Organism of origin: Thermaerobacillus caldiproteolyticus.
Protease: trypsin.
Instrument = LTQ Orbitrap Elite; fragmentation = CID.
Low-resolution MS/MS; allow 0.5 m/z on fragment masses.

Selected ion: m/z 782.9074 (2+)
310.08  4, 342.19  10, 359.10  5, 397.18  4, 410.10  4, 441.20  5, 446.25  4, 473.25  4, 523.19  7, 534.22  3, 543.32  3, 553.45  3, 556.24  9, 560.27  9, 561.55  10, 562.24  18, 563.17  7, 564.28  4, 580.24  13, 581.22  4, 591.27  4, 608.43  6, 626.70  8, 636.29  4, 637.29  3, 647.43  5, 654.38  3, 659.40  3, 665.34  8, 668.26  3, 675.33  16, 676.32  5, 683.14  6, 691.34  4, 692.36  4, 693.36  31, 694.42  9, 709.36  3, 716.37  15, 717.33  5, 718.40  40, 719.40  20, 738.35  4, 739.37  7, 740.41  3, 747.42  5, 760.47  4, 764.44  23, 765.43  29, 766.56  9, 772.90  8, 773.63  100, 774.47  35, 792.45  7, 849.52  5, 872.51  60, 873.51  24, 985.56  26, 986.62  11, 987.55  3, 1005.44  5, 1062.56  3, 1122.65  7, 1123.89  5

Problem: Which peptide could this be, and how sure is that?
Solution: EALEHIVGGVNSPSR (firm, 99%)

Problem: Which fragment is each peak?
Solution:
| m/z | ion |
|---|---|
| 446.25 | y4 |
| 560.27 | y5 |
| 659.40 | y6 |
| 716.37 | y7 |
| 872.51 | y9 |
| 985.56 | y10 |
| 1122.65 | y11 |
| 718.40 | y14^2 |
| 580.24 | b5 |
| 693.36 | b6 |
| 792.45 | b7 |
| 849.52 | b8 |
| 342.19 | y3-NH3 |
| 543.32 | y5-NH3 |
| 562.24 | b5-H2O |
| 675.33 | b6-H2O |
| 665.34 | a6 |
| 764.44 | a7 |
| 563.17 | b5-H2O isotope |
| 581.22 | b5 isotope |
| 694.42 | b6 isotope |
| 717.33 | y7 isotope |
| 873.51 | y9 isotope |
| 986.62 | y10 isotope |

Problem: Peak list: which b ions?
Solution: b5, b6, b7 and b8.

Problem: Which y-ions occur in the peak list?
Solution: y4, y5, y6, y7, y9, y10, y11 and y14.

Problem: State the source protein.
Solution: Glutamate-1-semialdehyde 2,1-aminomutase (hemL, A0A7W0C131), residues 12 to 26.

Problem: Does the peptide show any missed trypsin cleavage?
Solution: No missed sites.